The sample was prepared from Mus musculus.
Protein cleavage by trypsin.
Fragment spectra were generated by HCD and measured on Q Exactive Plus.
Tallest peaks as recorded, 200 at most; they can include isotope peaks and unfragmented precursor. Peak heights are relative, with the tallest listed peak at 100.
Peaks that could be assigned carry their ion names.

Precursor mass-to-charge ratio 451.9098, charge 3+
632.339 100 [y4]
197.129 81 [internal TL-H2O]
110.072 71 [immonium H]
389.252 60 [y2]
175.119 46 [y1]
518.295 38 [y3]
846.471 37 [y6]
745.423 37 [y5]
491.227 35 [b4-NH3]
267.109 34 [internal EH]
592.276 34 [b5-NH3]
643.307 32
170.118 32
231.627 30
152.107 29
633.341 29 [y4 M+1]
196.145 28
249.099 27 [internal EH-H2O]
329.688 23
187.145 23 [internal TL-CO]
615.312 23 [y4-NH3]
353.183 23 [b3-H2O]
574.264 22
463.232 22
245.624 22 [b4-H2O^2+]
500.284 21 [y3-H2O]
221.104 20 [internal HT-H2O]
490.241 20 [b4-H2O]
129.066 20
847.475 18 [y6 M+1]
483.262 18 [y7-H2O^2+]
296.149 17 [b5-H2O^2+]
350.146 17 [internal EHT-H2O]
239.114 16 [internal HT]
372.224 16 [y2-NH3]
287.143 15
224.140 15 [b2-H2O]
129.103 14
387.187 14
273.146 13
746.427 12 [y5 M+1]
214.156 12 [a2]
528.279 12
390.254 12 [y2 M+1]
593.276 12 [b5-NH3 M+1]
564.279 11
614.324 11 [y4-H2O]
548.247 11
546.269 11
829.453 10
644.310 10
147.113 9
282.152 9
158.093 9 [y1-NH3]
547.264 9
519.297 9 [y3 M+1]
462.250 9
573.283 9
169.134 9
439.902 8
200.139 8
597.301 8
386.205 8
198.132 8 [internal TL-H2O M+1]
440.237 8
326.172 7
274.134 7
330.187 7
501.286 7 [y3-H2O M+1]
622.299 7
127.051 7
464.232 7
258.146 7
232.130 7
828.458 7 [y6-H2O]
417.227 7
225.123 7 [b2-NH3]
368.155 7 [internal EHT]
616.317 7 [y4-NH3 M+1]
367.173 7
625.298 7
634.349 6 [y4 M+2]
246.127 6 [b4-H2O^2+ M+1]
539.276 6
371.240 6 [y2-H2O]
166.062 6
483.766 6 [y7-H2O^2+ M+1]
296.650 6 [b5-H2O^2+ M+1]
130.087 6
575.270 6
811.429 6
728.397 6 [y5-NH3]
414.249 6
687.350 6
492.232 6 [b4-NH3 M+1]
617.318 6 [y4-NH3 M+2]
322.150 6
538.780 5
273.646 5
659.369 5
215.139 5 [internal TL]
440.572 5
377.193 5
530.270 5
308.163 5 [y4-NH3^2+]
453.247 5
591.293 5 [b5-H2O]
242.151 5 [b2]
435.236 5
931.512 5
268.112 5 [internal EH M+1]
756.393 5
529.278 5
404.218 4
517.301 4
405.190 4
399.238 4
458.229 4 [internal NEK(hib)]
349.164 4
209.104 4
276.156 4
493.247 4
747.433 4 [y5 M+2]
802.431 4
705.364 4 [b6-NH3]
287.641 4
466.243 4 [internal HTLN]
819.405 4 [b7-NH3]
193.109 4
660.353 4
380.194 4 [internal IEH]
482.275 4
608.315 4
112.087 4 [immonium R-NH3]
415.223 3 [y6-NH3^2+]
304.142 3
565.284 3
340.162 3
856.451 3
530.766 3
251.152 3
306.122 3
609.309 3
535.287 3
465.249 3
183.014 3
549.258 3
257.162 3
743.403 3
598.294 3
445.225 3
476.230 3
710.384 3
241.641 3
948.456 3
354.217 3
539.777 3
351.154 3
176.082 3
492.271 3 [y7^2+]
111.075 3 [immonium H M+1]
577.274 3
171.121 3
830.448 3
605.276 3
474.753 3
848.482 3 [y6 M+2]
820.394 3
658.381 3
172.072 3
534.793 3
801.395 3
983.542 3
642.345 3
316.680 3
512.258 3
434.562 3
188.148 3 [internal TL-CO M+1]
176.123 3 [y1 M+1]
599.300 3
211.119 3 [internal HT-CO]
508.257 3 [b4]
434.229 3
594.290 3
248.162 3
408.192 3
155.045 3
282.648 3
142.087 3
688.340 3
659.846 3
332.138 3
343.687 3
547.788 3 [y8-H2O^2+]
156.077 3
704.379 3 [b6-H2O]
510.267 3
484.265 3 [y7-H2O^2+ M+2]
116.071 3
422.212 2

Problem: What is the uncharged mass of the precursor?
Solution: The value is 1352.708 Da, the product of (m/z − 1.00728) and 3.

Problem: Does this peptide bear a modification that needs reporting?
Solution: Yes, the peptide is modified: hydroxyisobutyrylation on K9.

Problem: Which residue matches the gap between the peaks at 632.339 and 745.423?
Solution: The distance between the peaks is 113.084, which fits the residue mass of leucine or isoleucine (L/I), 113.084.

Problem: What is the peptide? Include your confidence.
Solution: QIEHTLNEK(hib)R 90%

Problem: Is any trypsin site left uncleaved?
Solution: Zero.

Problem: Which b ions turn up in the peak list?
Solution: b2 and b4.

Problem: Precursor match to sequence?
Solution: Computed m/z 451.9089, giving +2.0 ppm error.

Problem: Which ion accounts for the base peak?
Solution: Peak at m/z 632.339, assigned y4: the last 4 residues (NEKR), charge 1+.